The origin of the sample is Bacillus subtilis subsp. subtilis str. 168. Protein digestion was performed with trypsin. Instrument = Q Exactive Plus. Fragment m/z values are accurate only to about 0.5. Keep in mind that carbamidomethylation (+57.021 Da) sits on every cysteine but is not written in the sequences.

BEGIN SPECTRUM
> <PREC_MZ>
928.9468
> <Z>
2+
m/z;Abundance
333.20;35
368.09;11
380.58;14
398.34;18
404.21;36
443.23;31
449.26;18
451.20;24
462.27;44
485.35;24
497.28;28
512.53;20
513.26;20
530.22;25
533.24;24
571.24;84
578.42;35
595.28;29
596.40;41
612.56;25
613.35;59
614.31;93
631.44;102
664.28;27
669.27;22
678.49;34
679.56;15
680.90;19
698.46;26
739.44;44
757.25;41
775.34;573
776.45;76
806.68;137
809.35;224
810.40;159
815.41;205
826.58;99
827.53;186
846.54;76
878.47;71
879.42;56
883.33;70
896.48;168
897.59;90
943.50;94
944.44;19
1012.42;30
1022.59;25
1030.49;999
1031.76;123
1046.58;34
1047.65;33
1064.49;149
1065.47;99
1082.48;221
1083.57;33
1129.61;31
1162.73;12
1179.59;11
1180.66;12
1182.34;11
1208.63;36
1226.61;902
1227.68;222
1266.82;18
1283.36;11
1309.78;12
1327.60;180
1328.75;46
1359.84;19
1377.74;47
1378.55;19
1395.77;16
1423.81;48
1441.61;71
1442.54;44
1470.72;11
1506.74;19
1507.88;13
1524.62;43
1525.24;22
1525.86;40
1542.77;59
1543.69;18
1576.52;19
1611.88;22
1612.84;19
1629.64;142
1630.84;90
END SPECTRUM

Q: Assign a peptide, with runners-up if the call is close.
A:
1. VQSTNTPVSPAPSEEKGE 0.99

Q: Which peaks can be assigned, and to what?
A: 333.20: y3; 462.27: y4; 513.26: b5-NH3; 530.22: b5; 613.35: b6-H2O; 614.31: b6-NH3; 631.44: b6; 678.49: y6; 679.56: y6 M+1; 757.25: y7-H2O; 775.34: y7; 776.45: y7 M+1; 806.68: y16-H2O 2+; 809.35: b8-H2O; 815.41: y16 2+; 827.53: b8; 846.54: y8; 896.48: b9-H2O; 897.59: b9-H2O M+1; 943.50: y9; 944.44: y9 M+1; 1012.42: y10-H2O; 1030.49: y10; 1064.49: b11-H2O; 1065.47: b11-H2O M+1; 1082.48: b11; 1083.57: b11 M+1; 1129.61: y11; 1179.59: b12; 1208.63: y12-H2O; 1226.61: y12; 1227.68: y12 M+1; 1327.60: y13; 1328.75: y13 M+1; 1377.74: b14-H2O; 1423.81: y14-H2O; 1441.61: y14; 1442.54: y14 M+1; 1542.77: y15; 1543.69: y15 M+1; 1611.88: y16-H2O; 1629.64: y16